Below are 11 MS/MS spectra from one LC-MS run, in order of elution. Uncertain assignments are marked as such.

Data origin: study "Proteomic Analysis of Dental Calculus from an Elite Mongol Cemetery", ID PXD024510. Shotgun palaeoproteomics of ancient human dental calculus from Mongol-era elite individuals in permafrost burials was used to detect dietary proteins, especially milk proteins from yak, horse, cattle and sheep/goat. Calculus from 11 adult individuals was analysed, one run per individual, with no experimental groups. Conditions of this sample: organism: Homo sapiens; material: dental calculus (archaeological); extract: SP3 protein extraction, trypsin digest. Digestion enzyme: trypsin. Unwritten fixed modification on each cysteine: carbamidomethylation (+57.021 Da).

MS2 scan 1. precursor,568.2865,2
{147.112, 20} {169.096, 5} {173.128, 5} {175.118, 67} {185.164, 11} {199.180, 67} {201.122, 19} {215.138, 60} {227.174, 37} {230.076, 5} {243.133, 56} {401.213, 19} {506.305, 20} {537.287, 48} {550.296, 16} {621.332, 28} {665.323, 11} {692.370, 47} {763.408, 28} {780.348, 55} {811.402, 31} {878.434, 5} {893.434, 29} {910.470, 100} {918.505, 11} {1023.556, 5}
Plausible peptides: not identified
Precursor neutral mass: 1134.558 Da

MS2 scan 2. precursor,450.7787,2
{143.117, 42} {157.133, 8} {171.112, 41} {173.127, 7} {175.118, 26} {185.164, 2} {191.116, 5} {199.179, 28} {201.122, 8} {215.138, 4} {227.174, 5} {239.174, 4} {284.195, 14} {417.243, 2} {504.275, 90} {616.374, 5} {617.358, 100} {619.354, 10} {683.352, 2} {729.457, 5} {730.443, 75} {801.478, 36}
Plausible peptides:
1. VAIISLER (high, 98%)
Modified residues: none; Precursor neutral mass: 899.543 Da
Assigned peaks:
a2 143.117
b2 171.112
int. IS-28 173.127
y1 175.118
int. II-28 199.179
int. IS 201.122
int. II 227.174
b3 284.195
y3 417.243
y4 504.275
y5 617.358
y6 730.443
y7 801.478

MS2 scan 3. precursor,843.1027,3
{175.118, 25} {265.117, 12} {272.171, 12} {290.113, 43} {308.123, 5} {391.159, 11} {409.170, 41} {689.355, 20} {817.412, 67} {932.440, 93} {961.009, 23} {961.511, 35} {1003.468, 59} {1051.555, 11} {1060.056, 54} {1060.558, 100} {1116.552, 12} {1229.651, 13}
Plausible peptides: none found
Precursor neutral mass: 2526.286 Da

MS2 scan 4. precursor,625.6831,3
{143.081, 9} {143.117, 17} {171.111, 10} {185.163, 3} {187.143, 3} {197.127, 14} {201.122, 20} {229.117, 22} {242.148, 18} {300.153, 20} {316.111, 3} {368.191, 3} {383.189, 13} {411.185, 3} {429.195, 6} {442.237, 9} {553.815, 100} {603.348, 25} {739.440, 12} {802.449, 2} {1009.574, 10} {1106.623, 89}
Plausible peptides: unassigned
Precursor neutral mass: 1874.027 Da

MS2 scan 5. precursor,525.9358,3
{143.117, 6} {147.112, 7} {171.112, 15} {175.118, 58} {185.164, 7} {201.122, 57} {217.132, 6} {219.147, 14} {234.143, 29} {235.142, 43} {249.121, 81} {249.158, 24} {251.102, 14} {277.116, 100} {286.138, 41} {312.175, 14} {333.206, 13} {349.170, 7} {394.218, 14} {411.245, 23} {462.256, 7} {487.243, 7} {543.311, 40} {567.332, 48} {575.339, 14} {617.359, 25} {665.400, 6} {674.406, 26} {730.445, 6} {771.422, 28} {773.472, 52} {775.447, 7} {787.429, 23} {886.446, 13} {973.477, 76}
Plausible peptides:
1. LGDAFVSDGFGVVHR (high, 99%)
Modified residues: none; Precursor neutral mass: 1574.786 Da
Assigned peaks:
a2 143.117
b2 171.112
y1 175.118
b3 286.138
y2 312.175
y3-17 394.218
y3 411.245
y9(2+) 487.243
y5 567.332
y7 771.422
y8 886.446
y9 973.477

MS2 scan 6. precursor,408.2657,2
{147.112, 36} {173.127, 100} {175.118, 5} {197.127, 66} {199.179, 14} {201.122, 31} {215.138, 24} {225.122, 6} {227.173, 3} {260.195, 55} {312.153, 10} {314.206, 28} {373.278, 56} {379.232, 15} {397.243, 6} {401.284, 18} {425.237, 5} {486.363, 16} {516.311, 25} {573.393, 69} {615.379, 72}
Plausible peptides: no reliable match
Precursor neutral mass: 814.517 Da

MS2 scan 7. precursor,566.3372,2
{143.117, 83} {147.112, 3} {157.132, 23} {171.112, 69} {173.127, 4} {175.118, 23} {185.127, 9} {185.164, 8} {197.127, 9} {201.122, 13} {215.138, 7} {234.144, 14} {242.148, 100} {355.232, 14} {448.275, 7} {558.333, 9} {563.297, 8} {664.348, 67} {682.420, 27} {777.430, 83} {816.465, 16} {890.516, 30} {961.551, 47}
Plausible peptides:
1. GIALLTDTISK (high, 99%)
Modified residues: none; Precursor neutral mass: 1130.660 Da
Assigned peaks:
a2 143.117
y1 147.112
int. IA-28 157.132
b2 171.112
int. IS-28 173.127
int. IA 185.127
int. LT-18 197.127
int. IS 201.122
int. LT 215.138
y2 234.144
b3 242.148
b4 355.232
y4 448.275
y5 563.297
y6 664.348
y7 777.430
y8 890.516
y9 961.551

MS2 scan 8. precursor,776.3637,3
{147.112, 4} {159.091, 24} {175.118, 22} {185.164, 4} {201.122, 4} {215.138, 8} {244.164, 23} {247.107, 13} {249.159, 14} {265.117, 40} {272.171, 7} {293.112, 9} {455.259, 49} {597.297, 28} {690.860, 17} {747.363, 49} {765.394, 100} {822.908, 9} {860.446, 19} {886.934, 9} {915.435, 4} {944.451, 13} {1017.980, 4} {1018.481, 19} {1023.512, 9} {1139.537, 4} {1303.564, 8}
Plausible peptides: unknown
Precursor neutral mass: 2326.069 Da

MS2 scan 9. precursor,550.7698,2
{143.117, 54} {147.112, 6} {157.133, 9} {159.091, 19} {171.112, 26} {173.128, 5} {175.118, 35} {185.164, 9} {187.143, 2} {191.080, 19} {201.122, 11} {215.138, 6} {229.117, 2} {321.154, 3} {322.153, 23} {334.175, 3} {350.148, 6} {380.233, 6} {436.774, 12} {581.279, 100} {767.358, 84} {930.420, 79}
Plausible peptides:
1. AVYWGWYR (medium, 80%)
Precursor neutral mass: 1099.525 Da
Assigned peaks:
a2 143.117
Imm-W 159.091
b2 171.112
y1 175.118
y2-17 321.154
int. YW-28 322.153
b3 334.175
int. YW 350.148
y4 581.279
y5 767.358
y6 930.420

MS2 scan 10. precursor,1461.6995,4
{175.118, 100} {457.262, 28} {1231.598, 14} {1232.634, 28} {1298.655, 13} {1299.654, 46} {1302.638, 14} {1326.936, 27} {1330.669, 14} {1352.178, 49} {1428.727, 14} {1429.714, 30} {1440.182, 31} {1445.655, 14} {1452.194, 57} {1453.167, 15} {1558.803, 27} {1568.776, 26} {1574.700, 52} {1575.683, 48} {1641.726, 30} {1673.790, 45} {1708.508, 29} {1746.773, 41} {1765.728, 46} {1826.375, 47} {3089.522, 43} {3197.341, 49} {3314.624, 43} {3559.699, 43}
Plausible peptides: no peptide assigned
Precursor neutral mass: 5842.769 Da

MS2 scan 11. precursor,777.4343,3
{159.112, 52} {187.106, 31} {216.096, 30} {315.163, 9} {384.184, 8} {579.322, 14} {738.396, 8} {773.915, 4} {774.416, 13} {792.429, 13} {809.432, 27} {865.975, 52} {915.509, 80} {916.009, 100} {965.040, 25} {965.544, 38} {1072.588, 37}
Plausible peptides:
1. SVSQVVIAAGRDELLNVFTGVR (fairly high, 90%)
Modified residues: none; Precursor neutral mass: 2329.281 Da
Assigned peaks:
a2 159.112
b2 187.106
int. SQ 216.096
int. VSQ 315.163
b4-18 384.184
y5 579.322
y13(2+) 738.396
y14(2+) 773.915
y7-18 774.416
y7 792.429
y15(2+) 809.432
y16(2+) 865.975
y17(2+) 915.509
y17(2+)+i 916.009
y18(2+) 965.040
y18(2+)+i 965.544
y20(2+) 1072.588